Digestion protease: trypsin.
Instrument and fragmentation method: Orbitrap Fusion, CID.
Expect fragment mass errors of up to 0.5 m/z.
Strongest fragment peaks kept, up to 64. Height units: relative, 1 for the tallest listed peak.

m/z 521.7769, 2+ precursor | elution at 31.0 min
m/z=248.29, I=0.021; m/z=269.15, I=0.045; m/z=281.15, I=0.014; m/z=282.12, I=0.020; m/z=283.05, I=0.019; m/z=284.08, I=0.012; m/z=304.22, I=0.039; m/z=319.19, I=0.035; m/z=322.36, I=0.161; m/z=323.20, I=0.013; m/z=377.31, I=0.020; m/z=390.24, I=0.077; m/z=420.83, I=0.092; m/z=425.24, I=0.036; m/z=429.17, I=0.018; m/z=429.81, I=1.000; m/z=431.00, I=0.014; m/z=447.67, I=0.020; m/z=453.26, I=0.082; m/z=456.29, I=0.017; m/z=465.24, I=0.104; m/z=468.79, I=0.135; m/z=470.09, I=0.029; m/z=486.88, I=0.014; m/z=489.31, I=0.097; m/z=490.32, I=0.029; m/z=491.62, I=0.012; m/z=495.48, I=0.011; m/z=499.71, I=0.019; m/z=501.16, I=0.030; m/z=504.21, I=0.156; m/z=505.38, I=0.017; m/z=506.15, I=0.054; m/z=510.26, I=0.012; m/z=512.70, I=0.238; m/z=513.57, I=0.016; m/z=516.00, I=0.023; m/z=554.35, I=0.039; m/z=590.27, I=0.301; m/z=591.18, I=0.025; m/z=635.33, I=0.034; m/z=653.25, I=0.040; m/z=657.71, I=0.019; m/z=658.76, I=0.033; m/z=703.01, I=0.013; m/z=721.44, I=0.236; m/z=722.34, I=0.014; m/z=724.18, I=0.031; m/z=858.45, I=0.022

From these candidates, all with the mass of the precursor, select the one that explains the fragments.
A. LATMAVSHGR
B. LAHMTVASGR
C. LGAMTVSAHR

The answer is LAHMTVASGR, option B. The b and y ions that match come to 4 for A, 13 for B and 2 for C.

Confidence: very strong, 99%
Annotated peaks: 304.22: b3-H2O | 319.19: y3 | 322.36: b3 | 390.24: y4 | 420.83: y8-H2O^2 | 425.24: a4 | 429.81: y8^2 | 453.26: b4 | 465.24: y9^2 | 489.31: y5 | 490.32: y5 iso1 | 512.70: p-H2O^2 | 554.35: b5 | 590.27: y6 | 591.18: y6 iso1 | 635.33: b6-H2O | 653.25: b6 | 721.44: y7 | 722.34: y7 iso1 | 858.45: y8